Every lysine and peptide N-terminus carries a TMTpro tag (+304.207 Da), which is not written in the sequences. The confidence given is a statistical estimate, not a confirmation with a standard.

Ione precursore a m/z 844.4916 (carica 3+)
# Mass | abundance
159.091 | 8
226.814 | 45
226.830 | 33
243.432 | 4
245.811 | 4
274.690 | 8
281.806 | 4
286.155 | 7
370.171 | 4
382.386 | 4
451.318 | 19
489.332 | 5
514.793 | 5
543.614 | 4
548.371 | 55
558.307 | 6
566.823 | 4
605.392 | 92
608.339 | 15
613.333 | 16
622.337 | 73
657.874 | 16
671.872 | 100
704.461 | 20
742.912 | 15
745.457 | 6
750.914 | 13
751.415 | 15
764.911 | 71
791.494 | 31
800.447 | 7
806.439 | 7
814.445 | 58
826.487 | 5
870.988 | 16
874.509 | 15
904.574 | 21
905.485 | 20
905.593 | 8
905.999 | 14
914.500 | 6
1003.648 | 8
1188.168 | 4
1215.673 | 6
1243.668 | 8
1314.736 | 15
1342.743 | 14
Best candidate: LRDANPGSQVWVLSVGPK (prob. 99%)
Modifications: only the fixed ones
Elemental formula: C102[13C]14H189N27[15N]4O31
Protein: Electron transfer flavoprotein subunit beta (etfB, Q6MRQ2)
Residues: 49-66
Protein's organism: Bdellovibrio bacteriovorus
Observed mass: 2530.453 Da
Residues whose order the peaks leave open: L1-N5, P6-G7
Peak identities: y1 (451.318) | y2 (548.371) | y2²⁺ (274.690) | y3 (605.392) | y4 (704.461) | y5 (791.494) | y6 (904.574) | y7 (1003.648) | b5 (874.509) | b7²⁺ (514.793) | b8²⁺ (558.307) | b9 (1243.668) | b9²⁺ (622.337) | b10 (1342.743) | b10²⁺ (671.872) | b11²⁺ (764.911) | b12²⁺ (814.445) | b13²⁺ (870.988) | b14²⁺ (914.500) | b9-H2O²⁺ (613.333) | b14-NH3²⁺ (905.999) | a9 (1215.673) | a10 (1314.736) | int(VW) (286.155) | int(PGSQ) (370.171) | W immonium (159.091)

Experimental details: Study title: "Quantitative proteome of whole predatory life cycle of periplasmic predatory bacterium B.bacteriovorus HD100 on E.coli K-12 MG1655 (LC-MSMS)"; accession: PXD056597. Taxonomy: Bdellovibrio bacteriovorus HD100. Enzyme: trypsin. The measurements were made on Orbitrap Fusion Lumos.